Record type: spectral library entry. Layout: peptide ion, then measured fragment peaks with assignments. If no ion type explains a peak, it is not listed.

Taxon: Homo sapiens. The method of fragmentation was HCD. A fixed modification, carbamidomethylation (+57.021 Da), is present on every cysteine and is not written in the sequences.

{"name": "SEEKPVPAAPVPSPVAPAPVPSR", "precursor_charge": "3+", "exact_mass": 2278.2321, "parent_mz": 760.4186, "productMz": [141.102, 157.097, 169.097, 169.134, 185.092, 197.129, 240.135, 268.166, 359.204, 362.211, 381.214, 397.730, 436.256, 452.251, 455.238, 495.791, 503.765, 539.305, 555.326, 587.834, 626.365, 670.342, 723.416, 794.454, 838.432, 893.523, 909.469, 990.576, 1077.599, 1087.586, 1105.591, 1174.661, 1289.674], "rel_int": [39, 40, 81, 216, 87, 203, 121, 195, 92, 64, 112, 82, 118, 175, 107, 350, 127, 41, 186, 248, 58, 159, 999, 290, 67, 46, 544, 237, 114, 38, 449, 596, 49], "assignment": ["int. PA-CO", "int. PS-CO", "int. PA", "int. PV-CO", "int. PS", "int. PV", "int. PAA", "int. VPA", "y3", "y7++", "int. PVPS", "y8++", "int. PVPAA", "int. PSPVA", "b9++", "y10++", "b10++", "y11++", "y5", "y12++", "y6", "b6", "y7", "y8", "b8", "y9", "b9", "y10", "y11", "b11-H2O", "b11", "y12", "b13"]}
Est. probability: 0.99

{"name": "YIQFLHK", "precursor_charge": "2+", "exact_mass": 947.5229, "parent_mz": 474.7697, "productMz": [110.072, 120.081, 129.103, 130.087, 136.076, 147.113, 242.152, 249.160, 251.149, 266.164, 277.155, 284.173, 389.219, 397.256, 398.219, 405.214, 526.281, 544.328, 655.359, 672.384, 785.472], "rel_int": [33, 25, 49, 31, 594, 75, 13, 999, 51, 137, 158, 147, 20, 29, 56, 32, 28, 158, 316, 437, 92], "assignment": ["immonium H", "immonium F", "y1-H2O", "y1-NH3", "immonium Y", "y1", "int. IQ", "a2", "int. LH", "y2-H2O", "b2", "y2", "int. IQF", "y3", "int. FLH", "b3", "int. QFLH", "y4", "y5-NH3", "y5", "y6"]}
Est. probability: 0.99

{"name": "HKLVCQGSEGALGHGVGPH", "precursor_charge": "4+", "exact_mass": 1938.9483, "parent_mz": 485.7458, "productMz": [101.071, 102.056, 110.072, 133.043, 143.118, 156.077, 171.113, 253.129, 266.161, 302.155, 310.151, 330.665, 451.235, 466.240, 481.489, 481.740, 559.271, 587.783, 603.303, 643.300, 660.325, 773.403], "rel_int": [171, 149, 999, 172, 294, 351, 191, 88, 99, 194, 195, 112, 223, 361, 226, 187, 117, 195, 123, 90, 263, 131], "assignment": ["immonium Q", "immonium E", "immonium H", "immonium C(cam)", "int. LG-CO", "y1", "int. LG", "y2", "b2", "y6++", "y3", "y7++", "y10++", "y5", "precursor-NH3++++", "precursor-NH3++++ iso1", "y12++", "y13++", "y6", "y14-NH3++", "y7", "y8"]}
Est. probability: 0.98

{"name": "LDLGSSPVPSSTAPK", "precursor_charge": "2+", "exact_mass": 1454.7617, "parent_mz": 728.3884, "productMz": [201.123, 229.118, 244.165, 315.204, 342.202, 373.172, 399.223, 442.248, 468.246, 486.256, 555.277, 573.286, 605.329, 614.335, 687.368, 719.386, 751.402, 769.405, 786.433, 883.488, 970.521, 1057.552, 1114.571, 1194.606, 1212.621], "rel_int": [27, 88, 145, 33, 32, 56, 80, 28, 60, 109, 179, 164, 69, 338, 431, 126, 30, 133, 31, 999, 347, 188, 270, 24, 27], "assignment": ["a2", "b2", "y2", "y3", "b3", "int. DLGS", "b4", "y9++", "b5-H2O", "b5", "b6-H2O", "b6", "y13-H2O++", "y13++", "y7", "precursor-H2O++", "b8-H2O", "b8", "y8", "y9", "y10", "y11", "y12", "b13-H2O", "b13"]}
Est. probability: 0.99

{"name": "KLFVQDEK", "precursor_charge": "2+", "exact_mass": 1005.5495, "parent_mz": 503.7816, "productMz": [120.081, 129.102, 130.086, 147.113, 219.149, 224.176, 225.160, 242.186, 244.092, 247.143, 258.145, 261.159, 276.155, 343.160, 371.243, 373.134, 389.255, 391.183, 488.321, 490.227, 495.269, 501.232, 519.239, 618.307, 714.380, 731.407, 765.376, 860.451, 878.461], "rel_int": [33, 914, 76, 122, 37, 64, 74, 93, 42, 42, 386, 51, 390, 35, 38, 37, 50, 116, 39, 73, 186, 65, 131, 210, 84, 343, 999, 61, 650], "assignment": ["immonium F", "y1-H2O", "y1-NH3", "y1", "int. FV-CO", "b2-H2O", "b2-NH3", "b2", "int. QD", "int. FV", "y2-H2O", "int. LF", "y2", "int. VQD", "b3-H2O", "int. QDE", "b3", "y3", "b4", "int. FVQD", "precursor-NH3++", "y4-H2O", "y4", "y5", "b6-NH3", "b6", "y6", "b7", "y7"]}
Est. probability: 0.99